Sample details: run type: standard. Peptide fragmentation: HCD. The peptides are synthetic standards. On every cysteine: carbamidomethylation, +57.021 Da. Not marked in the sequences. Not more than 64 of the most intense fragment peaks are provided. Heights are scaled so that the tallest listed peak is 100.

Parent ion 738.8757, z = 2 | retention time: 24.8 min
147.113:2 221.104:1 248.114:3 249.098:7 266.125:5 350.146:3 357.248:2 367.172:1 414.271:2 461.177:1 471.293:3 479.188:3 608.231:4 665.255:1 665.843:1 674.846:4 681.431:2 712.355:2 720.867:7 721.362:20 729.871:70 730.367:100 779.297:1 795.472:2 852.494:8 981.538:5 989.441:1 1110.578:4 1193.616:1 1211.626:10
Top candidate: QHTEEGGGPLGGPLK
Assignment confidence: firm, 99%
Modifications: none; Calculated monoisotopic mass: 1475.7369 Da; Precursor mass error: -0.0 ppm; Explained intensity: 89%; Backbone bonds with an ion: 11 of 14; Stretches of unproven order: P9-L10, P13-L14
Explained peaks:
147.11 → y1
248.11 → b2-18
249.10 → b2-17
266.13 → b2
350.15 → b3-17
357.25 → y3
367.17 → b3
414.27 → y4
471.29 → y5
479.19 → b4-17
608.23 → b5-17
665.26 → b6-17
665.84 → y14-18^2
674.85 → y14^2
681.43 → y7
729.87 → precursor-18^2
730.37 → precursor-17^2
779.30 → b8-17
795.47 → y9
852.49 → y10
981.54 → y11
989.44 → b10-17
1110.58 → y12
1193.62 → y13-18
1211.63 → y13